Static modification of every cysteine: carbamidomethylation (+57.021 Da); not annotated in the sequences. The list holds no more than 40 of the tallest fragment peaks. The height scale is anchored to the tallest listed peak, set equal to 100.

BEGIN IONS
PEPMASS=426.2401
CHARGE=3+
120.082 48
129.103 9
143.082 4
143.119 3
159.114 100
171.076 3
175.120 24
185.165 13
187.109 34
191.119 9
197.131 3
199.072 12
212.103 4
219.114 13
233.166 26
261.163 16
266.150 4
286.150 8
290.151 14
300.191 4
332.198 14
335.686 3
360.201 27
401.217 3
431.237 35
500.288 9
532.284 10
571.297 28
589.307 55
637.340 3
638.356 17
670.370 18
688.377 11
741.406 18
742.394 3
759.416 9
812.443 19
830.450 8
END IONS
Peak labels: 159.114 -> a2 | 589.307 -> y6 | 120.082 -> immonium F | 431.237 -> y4 | 187.109 -> b2 | 571.297 -> y6-18 | 360.201 -> y3 | 233.166 -> LF-28 internal | 175.120 -> y1 | 812.443 -> y9-18 | 670.370 -> y7-18 | 741.406 -> y8-18 | 261.163 -> LF internal | 332.198 -> LFA internal | 290.151 -> FAA internal | 219.114 -> FA internal | 688.377 -> y7 | 532.284 -> y5 | 500.288 -> b5-18 | 759.416 -> y8 | 191.119 -> FA-28 internal | 830.450 -> y9 | 286.150 -> y2-17 | 300.191 -> b3 | 143.082 -> AA internal | 742.394 -> y8-17 | 335.686 -> y7-18^2+
Proposed peptide: SVLFAAVGTAGQR
Probability correct: 99%
Competing matches: none found
Elemental formula: C56H93N17O17; Error: +3.9 ppm; Protein: Aldehyde dehydrogenase family 7 member B4 (ALDH7B4, Q9SYG7); Species: Arabidopsis thaliana

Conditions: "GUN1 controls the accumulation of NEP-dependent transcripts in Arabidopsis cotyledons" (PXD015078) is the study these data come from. Material from Arabidopsis thaliana was analysed. Experimental condition: strain: Col-0; genotype: wild type; material: seedlings (cotyledons); treatment: lincomycin; time: 6 days after sowing; extract: soluble protein fraction. Digestion was done with trypsin. Measured on Q Exactive.